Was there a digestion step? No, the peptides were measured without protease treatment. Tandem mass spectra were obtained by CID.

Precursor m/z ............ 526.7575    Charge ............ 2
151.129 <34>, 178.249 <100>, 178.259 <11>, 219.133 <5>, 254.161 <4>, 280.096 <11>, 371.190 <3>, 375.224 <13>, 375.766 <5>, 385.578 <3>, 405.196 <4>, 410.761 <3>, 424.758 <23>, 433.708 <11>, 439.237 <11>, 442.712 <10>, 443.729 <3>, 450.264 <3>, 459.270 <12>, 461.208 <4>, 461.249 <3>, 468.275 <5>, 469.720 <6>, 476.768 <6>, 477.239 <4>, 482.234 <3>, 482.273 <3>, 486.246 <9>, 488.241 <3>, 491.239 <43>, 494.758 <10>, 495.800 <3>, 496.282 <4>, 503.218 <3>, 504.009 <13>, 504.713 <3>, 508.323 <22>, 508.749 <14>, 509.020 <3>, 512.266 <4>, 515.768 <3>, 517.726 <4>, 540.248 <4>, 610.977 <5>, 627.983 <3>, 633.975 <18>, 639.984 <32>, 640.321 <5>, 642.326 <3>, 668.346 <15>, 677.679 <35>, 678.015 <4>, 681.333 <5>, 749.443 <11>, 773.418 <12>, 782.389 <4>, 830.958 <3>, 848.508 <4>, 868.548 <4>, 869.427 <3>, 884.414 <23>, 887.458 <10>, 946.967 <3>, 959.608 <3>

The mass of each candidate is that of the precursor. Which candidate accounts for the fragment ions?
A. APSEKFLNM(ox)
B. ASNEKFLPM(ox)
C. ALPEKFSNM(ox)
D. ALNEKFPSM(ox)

Option A. Matching b and y ions: 8 for A, 2 for B, 4 for C and 2 for D.

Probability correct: 99%
Fragment matches: {"491.239": "y8++", "884.414": "y7", "668.346": "y5", "773.418": "b7", "433.708": "y7-H2O++", "280.096": "y2", "494.758": "p-CH4SO++", "442.712": "y7++", "887.458": "b8", "540.248": "y4", "642.326": "b6-H2O", "482.234": "y8-H2O++"}